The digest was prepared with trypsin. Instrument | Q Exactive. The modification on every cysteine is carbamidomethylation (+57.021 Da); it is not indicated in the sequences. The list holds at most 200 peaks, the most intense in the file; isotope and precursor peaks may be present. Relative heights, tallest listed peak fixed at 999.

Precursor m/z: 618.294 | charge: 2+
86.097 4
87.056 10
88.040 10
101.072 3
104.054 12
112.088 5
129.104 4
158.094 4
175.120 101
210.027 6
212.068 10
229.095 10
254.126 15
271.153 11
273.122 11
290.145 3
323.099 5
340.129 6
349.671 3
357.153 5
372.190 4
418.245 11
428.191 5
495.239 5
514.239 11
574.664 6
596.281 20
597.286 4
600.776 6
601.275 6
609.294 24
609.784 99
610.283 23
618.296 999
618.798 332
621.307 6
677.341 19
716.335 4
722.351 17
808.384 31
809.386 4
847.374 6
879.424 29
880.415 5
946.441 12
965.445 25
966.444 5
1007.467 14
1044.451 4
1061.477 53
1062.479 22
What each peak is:
175.120 y1+
290.145 y2+
621.307 y5+
722.351 y6+
965.445 y8+
271.153 b2+
514.239 b4+
716.335 b6+
847.374 b7+
946.441 b8+
1061.477 b9+
158.094 y1-NH3+
273.122 y2-NH3+
372.190 y3-NH3+
254.126 b2-NH3+
349.671 b6-H2O++
1044.451 b9-NH3+
87.056 a1+
609.294 p-H2O++
609.784 p-NH3++
618.296 p++
88.040 Imm-D
104.054 Imm-M
112.088 Imm-R-NH3
610.283 p-NH3++ iso1
618.798 p++ iso1
966.444 y8+ iso1
1062.479 b9+ iso1
Ranking:
1) NRNETTMVDR - near certain
Modifications: none | Share of listed intensity explained: 89% | Cleavages seen: 7 of 9 | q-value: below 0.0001 | Observed mass: 1234.573 Da